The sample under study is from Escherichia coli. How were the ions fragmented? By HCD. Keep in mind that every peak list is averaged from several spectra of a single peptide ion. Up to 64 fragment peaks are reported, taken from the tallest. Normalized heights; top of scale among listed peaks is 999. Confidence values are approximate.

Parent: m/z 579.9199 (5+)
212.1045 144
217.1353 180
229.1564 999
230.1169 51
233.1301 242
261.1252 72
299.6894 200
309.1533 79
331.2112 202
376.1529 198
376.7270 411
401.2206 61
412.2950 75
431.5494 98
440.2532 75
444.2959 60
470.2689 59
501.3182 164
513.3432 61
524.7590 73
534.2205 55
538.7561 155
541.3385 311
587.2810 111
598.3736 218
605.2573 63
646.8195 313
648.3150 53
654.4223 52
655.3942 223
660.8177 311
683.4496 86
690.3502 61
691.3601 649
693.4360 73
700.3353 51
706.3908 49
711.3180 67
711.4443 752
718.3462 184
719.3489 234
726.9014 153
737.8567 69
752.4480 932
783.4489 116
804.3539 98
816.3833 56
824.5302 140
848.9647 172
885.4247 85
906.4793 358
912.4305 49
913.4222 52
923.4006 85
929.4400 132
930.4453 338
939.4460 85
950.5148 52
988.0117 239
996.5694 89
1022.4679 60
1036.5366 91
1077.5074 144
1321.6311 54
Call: KIGLELGLPYDMLYRHPFPGPGLGVR
Match probability: 99%
Modifications: none
Matched intensity: 59%
Protein: GMP synthase [glutamine-hydrolyzing] (guaA, P04079)
Protein positions: 386-411
Fragment ions: [(752.4480, "y8"), (711.4443, "b7"), (691.3601, "y18(3+)"), (376.7270, "y8(2+)"), (906.4793, "y16(2+)"), (541.3385, "b5"), (233.1301, "int(PY-CO)"), (988.0117, "y17(2+)"), (655.3942, "y7"), (598.3736, "y6"), (331.2112, "y3"), (299.6894, "y6(2+)"), (376.1529, "int(PYD)"), (848.9647, "y15(2+)"), (501.3182, "y5"), (726.9014, "y13(2+)"), (212.1045, "int(GPG)"), (824.5302, "b8"), (783.4489, "y14(2+)"), (1036.5366, "y18(2+)"), (996.5694, "y10"), (683.4496, "a7"), (309.1533, "int(PGPG)"), (412.2950, "b4"), (693.4360, "b7-H2O"), (261.1252, "int(PY)"), (513.3432, "a5"), (444.2959, "y4"), (654.4223, "b6"), (950.5148, "b16(2+)")]